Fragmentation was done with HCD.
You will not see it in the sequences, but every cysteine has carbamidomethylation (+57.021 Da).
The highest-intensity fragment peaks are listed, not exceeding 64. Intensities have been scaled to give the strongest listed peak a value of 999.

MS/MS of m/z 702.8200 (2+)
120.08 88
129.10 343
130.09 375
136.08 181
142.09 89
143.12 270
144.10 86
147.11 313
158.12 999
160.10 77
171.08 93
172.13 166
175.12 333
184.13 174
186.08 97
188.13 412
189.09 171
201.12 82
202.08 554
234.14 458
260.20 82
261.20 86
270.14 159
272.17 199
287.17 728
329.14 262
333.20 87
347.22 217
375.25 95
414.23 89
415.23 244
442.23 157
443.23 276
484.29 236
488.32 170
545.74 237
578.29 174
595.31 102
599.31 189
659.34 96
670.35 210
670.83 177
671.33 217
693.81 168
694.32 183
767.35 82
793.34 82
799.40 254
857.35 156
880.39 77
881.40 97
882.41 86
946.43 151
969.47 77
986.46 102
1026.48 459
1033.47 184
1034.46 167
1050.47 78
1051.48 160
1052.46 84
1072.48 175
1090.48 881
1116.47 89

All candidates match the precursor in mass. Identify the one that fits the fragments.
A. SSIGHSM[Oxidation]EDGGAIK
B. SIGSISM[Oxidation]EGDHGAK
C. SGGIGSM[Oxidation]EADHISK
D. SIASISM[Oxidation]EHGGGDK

Answer: C (SGGIGSM[Oxidation]EADHISK).

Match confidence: 99%
Peak assignments: 129.10: y1-H2O | 130.09: y1-NH3 | 147.11: y1 | 202.08: b3 | 234.14: y2 | 347.22: y3 | 484.29: y4 | 545.74: y10 2+ | 599.31: y5 | 670.35: y6 | 670.83: parent-CH4SO 2+ | 671.33: parent-CH4SO 2+ iso1 | 693.81: parent-H2O 2+ | 694.32: parent-H2O 2+ iso1 | 799.40: y7 | 946.43: y8 | 1026.48: y10-CH4SO | 1033.47: y9 | 1072.48: y10-H2O | 1090.48: y10